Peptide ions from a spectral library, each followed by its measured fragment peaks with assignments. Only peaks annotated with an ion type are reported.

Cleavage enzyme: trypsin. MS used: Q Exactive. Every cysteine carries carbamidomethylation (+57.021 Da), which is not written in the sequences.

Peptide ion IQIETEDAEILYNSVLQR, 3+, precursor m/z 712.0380
101.071   5% = Q immonium
102.055   19% = E immonium
136.075   68% = Y immonium
175.118   25% = y1
201.086   8% = internal AE
215.138   4% = internal IE-CO
225.123   5% = b2-NH3
242.149   42% = b2
243.132   6% = internal IE
278.112   6% = internal YN
286.149   11% = y2-NH3
303.176   10% = y2
316.114   5% = internal EDA
355.232   8% = b3
399.236   6% = y3-NH3
416.259   18% = y3
484.273   5% = b4
515.328   11% = y4
602.361   25% = y5
716.406   63% = y6
829.399   6% = b7
862.434   18% = y7-NH3
879.465   100% = y7
900.417   12% = b8
975.522   6% = y8-NH3
992.549   48% = y8
1029.464   10% = b9
1105.622   9% = y9
Match confidence: 99%